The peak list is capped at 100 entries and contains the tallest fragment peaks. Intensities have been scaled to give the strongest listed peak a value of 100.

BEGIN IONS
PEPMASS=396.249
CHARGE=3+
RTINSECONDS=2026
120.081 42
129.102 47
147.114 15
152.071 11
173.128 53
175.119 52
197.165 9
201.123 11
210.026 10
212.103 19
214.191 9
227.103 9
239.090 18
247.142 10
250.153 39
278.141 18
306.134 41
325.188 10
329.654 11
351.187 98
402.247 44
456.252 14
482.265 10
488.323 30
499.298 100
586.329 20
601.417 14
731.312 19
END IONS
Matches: {"KIFVLSPNIR": 0.99}
Modified residues: none | Chemical formula: C56H95N15O13 | Intensity explained: 55% | Cleavages seen: 5 of 9 | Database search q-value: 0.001 | Protein match: Asparagine synthetase (PFDSM3638_09825, A0A5C0XQN1) | Precursor neutral mass: 1185.725 Da | Order taken from the database: K1-V4, N8-I9
Fragment annotation: 120.081 [F immonium], 173.128 [internal LS-CO], 175.119 [y1], 201.123 [internal LS], 212.103 [internal PN], 214.191 [a2], 250.153 [y4++], 325.188 [internal PNI], 402.247 [y3], 488.323 [b4], 499.298 [y4], 586.329 [y5]

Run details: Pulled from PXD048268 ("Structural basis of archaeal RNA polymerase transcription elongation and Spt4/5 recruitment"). Sample species: Pyrococcus furiosus. The protein sample was treated with trypsin for digestion. Analysis was carried out on Q Exactive HF.